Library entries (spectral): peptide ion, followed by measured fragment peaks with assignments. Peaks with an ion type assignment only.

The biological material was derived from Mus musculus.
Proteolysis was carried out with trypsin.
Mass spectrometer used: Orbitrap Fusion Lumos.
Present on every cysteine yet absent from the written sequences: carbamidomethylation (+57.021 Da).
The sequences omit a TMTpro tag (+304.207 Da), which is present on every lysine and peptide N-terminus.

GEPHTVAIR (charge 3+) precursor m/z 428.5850
110.071;84 [imm H] 112.087;14 [imm R-NH3] 158.092;39 [y(1)-NH3] 175.119;100 [y(1)] 305.214;66 [whole tag]
362.236;24 [b(1)] 458.308;16 [y(4)] 463.283;21 [a(2)] 491.278;55 [b(2)] 559.356;32 [y(5)]
678.405;23 [y(6)-H2O]
How sure: confident, 99%

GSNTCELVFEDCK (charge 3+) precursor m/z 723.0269
120.080;44 [imm F] 305.214;62 [whole tag] 362.235;14 [b(1)] 449.267;15 [b(2)] 451.319;88 [y(1)]
563.310;31 [b(3)] 611.350;40 [y(2)] 646.346;13 [b(4)-H2O] 664.357;48 [b(4)] 726.377;36 [y(3)]
824.388;29 [b(5)] 855.419;16 [y(4)] 925.435;25 [a(6)] 953.429;100 [b(6)] 1002.487;15 [y(5)]
1066.514;35 [b(7)]
How sure: confident, 99%